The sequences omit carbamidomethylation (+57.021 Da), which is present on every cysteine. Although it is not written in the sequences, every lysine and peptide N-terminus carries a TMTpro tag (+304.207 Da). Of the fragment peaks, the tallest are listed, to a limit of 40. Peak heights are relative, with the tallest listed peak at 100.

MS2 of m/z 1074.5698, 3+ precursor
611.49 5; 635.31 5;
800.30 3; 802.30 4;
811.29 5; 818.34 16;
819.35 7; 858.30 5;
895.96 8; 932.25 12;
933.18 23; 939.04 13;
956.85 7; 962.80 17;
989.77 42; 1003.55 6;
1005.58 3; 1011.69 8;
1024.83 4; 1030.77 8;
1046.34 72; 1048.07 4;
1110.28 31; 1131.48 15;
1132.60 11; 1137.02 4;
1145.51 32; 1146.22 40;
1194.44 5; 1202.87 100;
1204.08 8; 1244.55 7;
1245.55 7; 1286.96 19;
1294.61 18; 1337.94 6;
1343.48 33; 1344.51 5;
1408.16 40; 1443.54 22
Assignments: 818.34 y8, 932.25 y9 +N, 1003.55 y10 +A, 1131.48 y11 +Q, 1244.55 y12 +I, 1245.55 y21²⁺, 1294.61 y22²⁺ +P, 1337.94 y23²⁺ +S, 635.31 b3 +DQS, 611.49 b6²⁺ +PGK, 933.18 b12²⁺, 989.77 b13²⁺ +I, 1046.34 b14²⁺ +I, 1110.28 b15²⁺ +Q, 1145.51 b16²⁺ +A, 1202.87 b17²⁺ +N, 1286.96 b19²⁺ +PA, 1343.48 b20²⁺ +L, 1408.16 b21²⁺ +E, 1443.54 b22²⁺ +A, 800.30 y8-H2O, 819.35 y8+i, 1132.60 y11+i
What it could be: {"DQSPGKGTLEDQIIQANPALEAFGN": "secure"}
Intensity explained: 78%
Bonds covered: 14 of 24
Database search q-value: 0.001
Protein: Myosin-7 (MYH7, P12883)
Protein's organism: Homo sapiens
Cleavage: one end was not made by the enzyme
Residues whose order the peaks leave open: D1-Q2, G5-K6, G7-Q12, P18-A19, F23-N25

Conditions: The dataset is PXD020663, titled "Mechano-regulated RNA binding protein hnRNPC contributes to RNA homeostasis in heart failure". This one is from Homo sapiens. For digestion, trypsin was used. Instrument used: Orbitrap Fusion Lumos. Fragmentation used: CID. Low-resolution MS/MS; allow 0.5 m/z on fragment masses.